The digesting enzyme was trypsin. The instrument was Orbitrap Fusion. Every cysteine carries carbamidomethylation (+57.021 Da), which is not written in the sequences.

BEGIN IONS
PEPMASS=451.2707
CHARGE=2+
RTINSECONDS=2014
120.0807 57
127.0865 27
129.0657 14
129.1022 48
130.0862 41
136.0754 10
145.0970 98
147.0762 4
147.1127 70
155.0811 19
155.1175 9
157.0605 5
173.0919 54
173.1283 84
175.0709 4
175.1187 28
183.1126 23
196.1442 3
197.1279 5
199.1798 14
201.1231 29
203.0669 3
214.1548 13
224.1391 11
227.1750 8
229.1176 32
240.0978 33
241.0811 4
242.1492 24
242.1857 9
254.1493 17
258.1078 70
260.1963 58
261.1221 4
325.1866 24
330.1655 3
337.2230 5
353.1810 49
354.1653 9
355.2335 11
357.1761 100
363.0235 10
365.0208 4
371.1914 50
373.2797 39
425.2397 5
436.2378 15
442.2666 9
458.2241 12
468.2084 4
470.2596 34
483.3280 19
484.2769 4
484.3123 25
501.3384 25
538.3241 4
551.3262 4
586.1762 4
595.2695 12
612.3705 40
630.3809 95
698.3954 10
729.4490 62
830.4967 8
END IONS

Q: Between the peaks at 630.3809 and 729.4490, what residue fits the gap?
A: With a residue mass of 99.0684, valine (V) matches the gap of 99.0681.

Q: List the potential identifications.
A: ATVEQLLK, 99%

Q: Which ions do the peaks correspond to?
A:
357.1761: VEQ internal
145.0970: a2
630.3809: y5
173.1283: TV-CO internal
258.1078: EQ internal
147.1127: y1
729.4490: y6
260.1963: y2
173.0919: b2
371.1914: EQL internal
353.1810: EQL-H2O internal
129.1022: y1-H2O
130.0862: y1-NH3
612.3705: y5-H2O
373.2797: y3
470.2596: VEQL internal
240.0978: EQ-H2O internal
229.1176: VE internal
201.1231: TV internal
484.3123: y4-NH3
501.3384: y4
242.1492: QL internal
183.1126: TV-H2O internal
155.0811: b2-H2O
483.3280: y4-H2O
254.1493: b3-H2O
199.1798: LL-CO internal
214.1548: QL-CO internal
458.2241: TVEQ internal
355.2335: QLL internal
442.2666: p-H2O²⁺
242.1857: y2-H2O
830.4967: y7
227.1750: LL internal
484.2769: EQLL internal
330.1655: TVE internal

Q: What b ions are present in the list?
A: b2.